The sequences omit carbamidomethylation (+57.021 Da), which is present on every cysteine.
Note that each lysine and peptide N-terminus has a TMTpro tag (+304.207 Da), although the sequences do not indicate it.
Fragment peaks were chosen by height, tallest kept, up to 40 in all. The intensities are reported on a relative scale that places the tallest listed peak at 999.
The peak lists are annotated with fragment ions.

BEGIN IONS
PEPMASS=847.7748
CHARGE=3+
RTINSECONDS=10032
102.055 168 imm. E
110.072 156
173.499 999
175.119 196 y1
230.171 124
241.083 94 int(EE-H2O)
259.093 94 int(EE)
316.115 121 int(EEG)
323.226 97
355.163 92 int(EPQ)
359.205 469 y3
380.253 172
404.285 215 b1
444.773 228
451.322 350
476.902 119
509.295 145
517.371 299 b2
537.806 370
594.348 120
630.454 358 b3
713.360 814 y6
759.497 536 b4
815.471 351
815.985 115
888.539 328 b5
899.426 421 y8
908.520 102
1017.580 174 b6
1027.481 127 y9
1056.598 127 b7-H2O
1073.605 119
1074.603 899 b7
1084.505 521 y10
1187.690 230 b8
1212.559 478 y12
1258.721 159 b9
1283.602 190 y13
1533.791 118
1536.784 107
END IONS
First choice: VLLEEEGLAAGAGQGEPQEPSR (very high)
Modified residues: only the fixed ones
Chemical formula: C102[13C]7H178N28[15N]2O39
Precursor error: -0.7 ppm
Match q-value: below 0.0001
Species: Mus musculus
Precursor neutral mass: 2540.303 Da

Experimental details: Source species: Mus musculus. Cleavage enzyme: trypsin. Instrument: Orbitrap Fusion, HCD.